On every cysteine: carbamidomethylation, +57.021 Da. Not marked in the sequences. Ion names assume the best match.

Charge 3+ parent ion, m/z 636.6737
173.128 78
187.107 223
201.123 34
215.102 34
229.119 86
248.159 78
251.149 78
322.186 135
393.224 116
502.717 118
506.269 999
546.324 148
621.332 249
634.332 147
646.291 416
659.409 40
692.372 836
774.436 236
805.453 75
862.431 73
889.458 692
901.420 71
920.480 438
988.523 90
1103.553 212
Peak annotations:
int. DV-CO	187.107
int. LD-CO	201.123
int. DV	215.102
int. LD	229.119
y2	248.159
b2	251.149
b3	322.186
b4	393.224
y5	546.324
b6	621.332
y6	659.409
b7	692.372
y7	774.436
b8	805.453
y8	889.458
b9	920.480
y9	988.523
y10	1103.553
Peptide: IHAALDALDVDDINALTK
Match confidence: confident, 99%
Elemental formula: C83H138N22O29; Calculated mass: 1907.0000 Da; Error: -0.4 ppm; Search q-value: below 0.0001; Protein: Phosphoenolpyruvate synthase (ppsA, Q88L53); Location: 64-81; Organism: Pseudomonas putida; Neutral mass: 1906.999 Da

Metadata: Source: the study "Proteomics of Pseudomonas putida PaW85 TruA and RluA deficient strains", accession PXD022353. Sample source (organism): Pseudomonas putida KT2440. Digested with trypsin. Measurements were performed with LTQ Orbitrap XL as the instrument.